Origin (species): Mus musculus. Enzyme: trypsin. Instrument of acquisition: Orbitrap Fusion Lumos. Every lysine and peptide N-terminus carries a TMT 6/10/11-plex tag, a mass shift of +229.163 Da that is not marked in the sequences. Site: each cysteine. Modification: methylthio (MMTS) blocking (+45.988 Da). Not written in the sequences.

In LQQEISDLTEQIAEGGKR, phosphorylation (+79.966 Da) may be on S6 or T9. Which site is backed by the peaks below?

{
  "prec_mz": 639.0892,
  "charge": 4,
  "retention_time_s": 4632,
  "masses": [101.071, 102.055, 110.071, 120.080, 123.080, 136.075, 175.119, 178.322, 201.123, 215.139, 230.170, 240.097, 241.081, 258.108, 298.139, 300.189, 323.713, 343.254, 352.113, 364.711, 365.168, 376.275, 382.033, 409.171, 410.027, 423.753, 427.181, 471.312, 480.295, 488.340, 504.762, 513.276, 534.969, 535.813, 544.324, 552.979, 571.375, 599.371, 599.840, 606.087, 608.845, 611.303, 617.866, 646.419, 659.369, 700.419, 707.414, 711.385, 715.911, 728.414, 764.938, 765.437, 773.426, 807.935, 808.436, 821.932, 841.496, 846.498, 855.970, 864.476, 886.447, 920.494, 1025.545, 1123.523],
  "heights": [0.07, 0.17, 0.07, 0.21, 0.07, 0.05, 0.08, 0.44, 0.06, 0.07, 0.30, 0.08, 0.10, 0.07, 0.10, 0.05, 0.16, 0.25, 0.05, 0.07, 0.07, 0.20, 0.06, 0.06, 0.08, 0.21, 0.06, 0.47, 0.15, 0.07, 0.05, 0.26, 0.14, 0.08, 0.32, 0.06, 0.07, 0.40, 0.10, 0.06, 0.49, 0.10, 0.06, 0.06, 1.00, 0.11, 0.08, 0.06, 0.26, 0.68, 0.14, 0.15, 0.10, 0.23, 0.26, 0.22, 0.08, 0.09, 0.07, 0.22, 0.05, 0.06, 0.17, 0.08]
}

The modification resides on S6; written in full, LQQEIS(ph)DLTEQIAEGGKR. Fits S6, not T9: y10++ at 659.369, y11++ at 715.911 and y12++ at 773.426.

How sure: confident
Ions assigned: {"101.071": "imm(Q)", "102.055": "imm(E)", "175.119": "y1", "215.139": "int. LT", "230.170": "tag ion", "240.097": "int. QE-H2O", "258.108": "int. QE", "323.713": "y4++", "343.254": "b1", "423.753": "y6++", "471.312": "b2", "480.295": "y7++", "535.813": "y8-NH3++", "544.324": "y8++", "571.375": "a3", "599.371": "b3", "599.840": "y9-H2O++", "608.845": "y9++", "646.419": "y4", "659.369": "y10++", "700.419": "a4", "711.385": "b4-NH3", "715.911": "y11++", "728.414": "b4", "773.426": "y12++", "807.935": "y13-H3PO4++", "808.436": "y13-H3PO4++ iso1", "841.496": "b5", "846.498": "y6", "864.476": "y14-H3PO4++", "1025.545": "b7-H3PO4", "1123.523": "b7"}